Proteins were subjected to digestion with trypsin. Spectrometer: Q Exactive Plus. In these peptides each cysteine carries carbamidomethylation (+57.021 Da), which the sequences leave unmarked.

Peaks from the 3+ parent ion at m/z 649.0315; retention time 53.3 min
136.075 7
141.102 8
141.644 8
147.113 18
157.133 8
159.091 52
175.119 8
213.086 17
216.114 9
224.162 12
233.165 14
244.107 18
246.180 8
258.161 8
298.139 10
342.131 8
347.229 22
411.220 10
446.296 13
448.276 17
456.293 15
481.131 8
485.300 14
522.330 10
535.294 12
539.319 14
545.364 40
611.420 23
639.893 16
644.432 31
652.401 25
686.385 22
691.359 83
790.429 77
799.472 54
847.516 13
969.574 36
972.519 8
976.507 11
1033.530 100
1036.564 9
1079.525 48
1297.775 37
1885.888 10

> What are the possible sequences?
FIKPAELLGWVDQTSLK 0.99

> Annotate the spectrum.
147.113 is y1; 347.229 is y3; 448.276 is y4; 691.359 is y6; 790.429 is y7; 976.507 is y8; 1033.530 is y9; 686.385 is b6; 799.472 is b7; 969.574 is b9; 233.165 is a2; 216.114 is int. GW-CO; 244.107 is int. GW; 298.139 is int. PAE; 411.220 is int. PAEL; 159.091 is Imm-W

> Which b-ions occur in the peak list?
b6, b7 and b9.

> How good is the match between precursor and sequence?
Error in ppm: +0.3 (calculated m/z 649.0313).

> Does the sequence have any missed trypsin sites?
Missed cleavages: none.

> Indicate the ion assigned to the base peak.
m/z 1033.530 is identified as y9, representing the last 9 residues (GWVDQTSLK), charge 1+.